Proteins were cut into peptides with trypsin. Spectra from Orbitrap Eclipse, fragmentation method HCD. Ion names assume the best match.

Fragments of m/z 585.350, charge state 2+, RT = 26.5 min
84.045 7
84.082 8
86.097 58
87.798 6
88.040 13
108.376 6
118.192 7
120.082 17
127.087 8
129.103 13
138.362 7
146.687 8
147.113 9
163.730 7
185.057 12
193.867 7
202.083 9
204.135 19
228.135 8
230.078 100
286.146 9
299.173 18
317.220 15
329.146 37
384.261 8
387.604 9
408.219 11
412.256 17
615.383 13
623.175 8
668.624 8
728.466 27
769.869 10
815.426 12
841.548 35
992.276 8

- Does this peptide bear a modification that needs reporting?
  No, none.

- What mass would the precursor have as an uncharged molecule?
  1168.685 Da, obtained as 2 × (m/z − 1.00728).

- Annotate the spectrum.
  147.113: y(1) +K, 204.135: y(2) +G, 317.220: y(3) +L, 615.383: y(6) +ANL, 728.466: y(7) +L, 841.548: y(8) +L, 230.078: b(2) +DN, 329.146: b(3) +V, 129.103: y(1)-H2O, 88.040: a(1), 202.083: a(2), 228.135: internal NL, 299.173: internal LAN, 412.256: internal LLAN, 84.082: Imm-K-NH3, 86.097: Imm-L/I

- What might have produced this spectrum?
  1. DNVLLANLLGK, 99%